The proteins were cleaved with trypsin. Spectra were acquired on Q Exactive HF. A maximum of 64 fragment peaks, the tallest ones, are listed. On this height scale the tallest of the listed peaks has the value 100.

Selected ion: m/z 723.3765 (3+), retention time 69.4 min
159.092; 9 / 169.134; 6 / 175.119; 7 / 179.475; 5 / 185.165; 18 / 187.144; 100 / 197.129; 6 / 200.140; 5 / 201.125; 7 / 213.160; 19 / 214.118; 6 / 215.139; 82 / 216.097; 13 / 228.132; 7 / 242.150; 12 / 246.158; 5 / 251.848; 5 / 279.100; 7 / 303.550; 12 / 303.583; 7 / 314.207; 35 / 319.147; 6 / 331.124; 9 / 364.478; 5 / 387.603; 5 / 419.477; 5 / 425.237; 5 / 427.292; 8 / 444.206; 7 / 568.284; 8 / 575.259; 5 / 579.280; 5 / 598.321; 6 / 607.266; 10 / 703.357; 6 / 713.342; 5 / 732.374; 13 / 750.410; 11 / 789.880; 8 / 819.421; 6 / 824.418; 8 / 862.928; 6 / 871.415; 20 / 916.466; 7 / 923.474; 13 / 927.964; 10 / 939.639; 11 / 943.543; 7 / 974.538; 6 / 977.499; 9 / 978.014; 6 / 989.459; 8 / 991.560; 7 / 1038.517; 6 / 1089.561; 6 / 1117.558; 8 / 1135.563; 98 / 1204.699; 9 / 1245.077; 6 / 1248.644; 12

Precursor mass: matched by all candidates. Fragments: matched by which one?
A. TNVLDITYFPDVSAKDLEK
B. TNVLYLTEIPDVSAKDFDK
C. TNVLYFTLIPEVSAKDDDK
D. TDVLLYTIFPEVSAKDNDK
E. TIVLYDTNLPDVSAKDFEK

E

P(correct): 99%
Assigned peaks:
185.165	internal-IV-CO
187.144	a2
197.129	b2-H2O
200.140	internal-AK
213.160	internal-IV
215.139	b2
216.097	internal-TN
279.100	internal-YD
314.207	b3
331.124	internal-DTN
425.237	internal-LPDV
427.292	b4
444.206	internal-DTNL
568.284	y10++
598.321	internal-PDVSAK
732.374	y13++
789.880	y14++
824.418	y7
871.415	y15++
923.474	y8
927.964	y16++
977.499	y17++
1038.517	y9
1117.558	y10-H2O
1135.563	y10
1248.644	y11